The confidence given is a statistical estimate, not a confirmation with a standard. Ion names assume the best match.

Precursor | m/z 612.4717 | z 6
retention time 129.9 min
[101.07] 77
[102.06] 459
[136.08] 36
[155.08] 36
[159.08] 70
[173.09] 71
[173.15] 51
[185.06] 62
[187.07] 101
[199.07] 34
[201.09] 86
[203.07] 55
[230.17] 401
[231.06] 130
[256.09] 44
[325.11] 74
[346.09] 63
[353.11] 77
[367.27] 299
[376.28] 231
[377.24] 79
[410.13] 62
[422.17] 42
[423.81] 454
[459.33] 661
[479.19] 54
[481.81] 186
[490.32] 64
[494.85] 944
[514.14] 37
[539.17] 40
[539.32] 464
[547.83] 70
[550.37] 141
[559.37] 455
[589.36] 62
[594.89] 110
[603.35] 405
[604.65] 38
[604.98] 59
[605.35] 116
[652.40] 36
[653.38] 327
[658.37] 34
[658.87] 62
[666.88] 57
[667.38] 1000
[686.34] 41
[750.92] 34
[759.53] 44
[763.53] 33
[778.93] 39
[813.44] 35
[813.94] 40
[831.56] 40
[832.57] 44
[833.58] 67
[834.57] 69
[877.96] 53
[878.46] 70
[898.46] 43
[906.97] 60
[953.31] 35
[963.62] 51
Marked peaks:
b7 2+ 667.38
y5 2+ 494.85
y4 2+ 459.33
b5 2+ 539.32
E immonium 102.06
y6 2+ 559.37
y3 2+ 423.81
b6 2+ 603.35
intact tag 230.17
y2 2+ 367.27
y1 376.28
b4 2+ 481.81
y6-H2O 2+ 550.37
internal DD 231.06
b3 605.35
y7 2+ 594.89
internal EG 187.07
internal AE 201.09
b1 377.24
Q immonium 101.07
internal AE-CO 173.09
internal EG-CO 159.08
b2 490.32
internal DDD 346.09
internal DD-CO 203.07
b10-H3PO4 2+ 778.93
y8 2+ 652.40
b7-H2O 2+ 658.37
Putative peptide: (tmt)-FIDK(tmt)DQQPS(ph)GS(ph)EGEDDDAEAALK(tmt)K(tmt)
Est. probability: 99%
Elemental formula: C140[13C]16H251N33[15N]4O59P2; Matched intensity: 78%; Backbone bonds with an ion: 15 of 23; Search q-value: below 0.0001; Precursor neutral mass: 3668.787 Da; Order not shown by the fragments: P8-D16

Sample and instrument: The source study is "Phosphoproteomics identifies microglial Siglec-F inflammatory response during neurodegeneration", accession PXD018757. The sample analysed here came from Mus musculus. Digestion: trypsin. Method used for fragmentation: HCD.